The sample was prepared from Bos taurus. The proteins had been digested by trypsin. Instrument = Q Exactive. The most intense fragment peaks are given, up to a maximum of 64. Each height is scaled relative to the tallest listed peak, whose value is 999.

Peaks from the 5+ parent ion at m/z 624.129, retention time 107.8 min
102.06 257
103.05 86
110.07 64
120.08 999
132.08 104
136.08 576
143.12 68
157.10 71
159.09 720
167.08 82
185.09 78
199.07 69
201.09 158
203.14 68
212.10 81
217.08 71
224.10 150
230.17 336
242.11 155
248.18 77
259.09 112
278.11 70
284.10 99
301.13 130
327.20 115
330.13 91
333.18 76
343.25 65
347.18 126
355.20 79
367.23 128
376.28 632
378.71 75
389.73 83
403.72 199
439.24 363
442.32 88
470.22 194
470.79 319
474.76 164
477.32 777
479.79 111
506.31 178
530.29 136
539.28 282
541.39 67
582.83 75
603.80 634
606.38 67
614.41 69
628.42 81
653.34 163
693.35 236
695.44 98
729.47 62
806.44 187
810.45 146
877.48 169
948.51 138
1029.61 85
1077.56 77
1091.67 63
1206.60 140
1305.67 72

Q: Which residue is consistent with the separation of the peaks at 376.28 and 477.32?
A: A gap of 101.04 fits threonine (T), residue mass 101.05.

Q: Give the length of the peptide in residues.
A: The peptide has 23 residues.

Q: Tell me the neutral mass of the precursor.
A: 3115.609 Da, from (m/z − 1.00728) × 5.

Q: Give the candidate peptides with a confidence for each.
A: [TMT6plex]-HYYIAAEEVIWNYAPSGIDAFTK[TMT6plex], probability 0.99

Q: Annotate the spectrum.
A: 120.08 [imm(F)], 477.32 [y2+], 159.09 [imm(W)], 603.80 [b8++], 376.28 [y1+], 136.08 [imm(Y)], 439.24 [b5++], 230.17 [cleaved tag], 539.28 [b7++], 102.06 [imm(E)], 693.35 [b3+], 403.72 [b4++], 470.22 [PSGID internal], 806.44 [b4+], 877.48 [b5+], 474.76 [b6++], 653.34 [b9++], 201.09 [AE internal], 242.11 [PSG internal], 224.10 [PSG-H2O internal], 810.45 [y5+], 1206.60 [b8+], 948.51 [b6+], 530.29 [b2+], 301.13 [WN internal], 367.23 [b1+], 347.18 [b3++], 259.09 [EE internal], 330.13 [AEE internal], 167.08 [PS-H2O internal], 355.20 [PSGI internal], 185.09 [PS internal], 1077.56 [b7+], 582.83 [y9++], 1305.67 [b9+], 157.10 [PS-CO internal], 278.11 [NY internal], 606.38 [y3-H2O+], 110.07 [imm(H)]